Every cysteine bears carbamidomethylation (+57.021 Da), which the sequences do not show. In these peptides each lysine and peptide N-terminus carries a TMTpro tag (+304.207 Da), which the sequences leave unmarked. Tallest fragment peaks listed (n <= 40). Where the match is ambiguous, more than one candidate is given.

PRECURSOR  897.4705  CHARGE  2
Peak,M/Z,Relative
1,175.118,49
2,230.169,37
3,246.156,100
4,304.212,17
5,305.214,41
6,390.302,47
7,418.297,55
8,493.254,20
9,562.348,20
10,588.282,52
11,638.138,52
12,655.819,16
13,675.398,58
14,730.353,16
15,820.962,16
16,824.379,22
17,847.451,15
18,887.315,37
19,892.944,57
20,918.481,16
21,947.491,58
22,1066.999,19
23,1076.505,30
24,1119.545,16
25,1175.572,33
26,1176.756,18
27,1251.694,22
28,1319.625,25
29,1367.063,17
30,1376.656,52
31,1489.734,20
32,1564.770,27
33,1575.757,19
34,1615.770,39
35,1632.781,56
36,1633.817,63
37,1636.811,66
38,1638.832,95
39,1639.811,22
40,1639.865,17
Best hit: LGAEGDCSVLLEAR
How sure: 90%
PTMs: only the fixed ones
Theoretical neutral mass: 1792.9314 Da
Share of listed intensity explained: 40%
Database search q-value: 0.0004
Protein: Synaptojanin-2 (SYNJ2, O15056)
Protein's organism: Homo sapiens
Observed mass: 1792.926 Da
Fragment matches: y2 (246.156), b4 (675.398), y8 (947.491), b1 (418.297), y13 (1376.656), y1 (175.118), a1 (390.302), tag ion (305.214), b9-H2O (1175.572), b8-H2O (1076.505), y12 (1319.625), y10 (1119.545), b6 (847.451)

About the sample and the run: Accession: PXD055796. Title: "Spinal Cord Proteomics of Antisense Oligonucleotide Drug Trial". Derived from Homo sapiens. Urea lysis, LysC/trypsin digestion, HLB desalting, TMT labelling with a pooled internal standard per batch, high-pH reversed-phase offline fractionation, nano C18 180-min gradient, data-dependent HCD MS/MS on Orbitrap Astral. Sample conditions: run type: fraction series; material: spinal cord tissue; extract: high-pH reversed-phase peptide fraction; fraction: 57. The enzyme used for digestion was trypsin. Peptides were fragmented with HCD and the spectra were recorded on Orbitrap Astral.